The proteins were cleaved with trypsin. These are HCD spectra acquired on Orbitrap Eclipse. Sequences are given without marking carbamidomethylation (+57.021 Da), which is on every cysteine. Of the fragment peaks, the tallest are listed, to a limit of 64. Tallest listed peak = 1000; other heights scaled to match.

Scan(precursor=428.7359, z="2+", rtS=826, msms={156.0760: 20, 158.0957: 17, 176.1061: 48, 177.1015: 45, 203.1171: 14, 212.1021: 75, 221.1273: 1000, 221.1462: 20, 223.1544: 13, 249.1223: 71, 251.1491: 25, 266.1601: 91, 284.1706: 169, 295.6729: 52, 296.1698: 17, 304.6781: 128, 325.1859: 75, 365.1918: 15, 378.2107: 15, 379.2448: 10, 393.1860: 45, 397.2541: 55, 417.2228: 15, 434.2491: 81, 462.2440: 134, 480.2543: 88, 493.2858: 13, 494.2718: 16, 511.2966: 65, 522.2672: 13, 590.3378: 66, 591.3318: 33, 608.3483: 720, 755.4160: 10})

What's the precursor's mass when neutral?
855.457 Da, the result of (m/z minus 1.00728) times 2.

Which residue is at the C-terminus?
Lysine (K).

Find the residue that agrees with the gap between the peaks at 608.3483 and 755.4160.
The observed gap, 147.0677, agrees with the residue mass of phenylalanine (F), 147.0684.

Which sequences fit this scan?
TFPNIHK
Match probability: 0.99
Also possible: none close

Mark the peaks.
212.1021 = int PN, 221.1273 = a2, 223.1544 = int IH-CO, 249.1223 = b2, 251.1491 = int IH, 266.1601 = y2-H2O, 284.1706 = y2, 304.6781 = y5++, 325.1859 = int PNI, 365.1918 = int NIH, 378.2107 = y6++, 379.2448 = y3-H2O, 397.2541 = y3, 462.2440 = int PNIH, 493.2858 = y4-H2O, 494.2718 = y4-NH3, 511.2966 = y4, 608.3483 = y5, 755.4160 = y6

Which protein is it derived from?
Carboxypeptidase S (CPS1, P27614), residues 131 to 137.

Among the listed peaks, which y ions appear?
y2, y3, y4, y5 and y6.

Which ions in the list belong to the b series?
b2.